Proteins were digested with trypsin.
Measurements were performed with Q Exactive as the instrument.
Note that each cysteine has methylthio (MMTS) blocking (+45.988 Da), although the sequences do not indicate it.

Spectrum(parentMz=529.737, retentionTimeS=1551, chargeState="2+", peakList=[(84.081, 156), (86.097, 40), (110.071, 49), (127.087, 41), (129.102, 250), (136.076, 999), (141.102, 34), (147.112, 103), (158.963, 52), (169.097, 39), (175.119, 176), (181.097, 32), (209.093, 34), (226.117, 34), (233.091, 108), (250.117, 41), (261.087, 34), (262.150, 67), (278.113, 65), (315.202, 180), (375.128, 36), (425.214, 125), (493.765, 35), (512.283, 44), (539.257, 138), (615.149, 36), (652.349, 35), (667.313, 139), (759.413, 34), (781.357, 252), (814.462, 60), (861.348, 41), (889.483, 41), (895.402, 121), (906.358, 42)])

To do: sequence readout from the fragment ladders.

The precursor ion at m/z 529.737 carries charge 2+, so its neutral mass is 1057.459 Da.

We read the y series from the C-terminus, starting from water plus a proton (19.018):
y1 175.119: +156.101 = R
y2 262.150: +87.031 = S
y3 425.214: +163.064 = Y
y4 539.257: +114.043 = N
y5 667.313: +128.056 = Q
y6 781.357: +114.044 = N
y7 895.402: +114.045 = N
Remainder from the last y ion to MH+: 163.06 = Y

Result: YNNQNYSR, 1057.458 Da (calculated).

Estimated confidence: 99%
Matched peaks:
ion	m/z
imm. Y	136.076
y1	175.119
a2	250.117
b2-NH3	261.087
y2	262.150
b2	278.113
b3-NH3	375.128
y3	425.214
y4	539.257
y5	667.313
y6	781.357
y7	895.402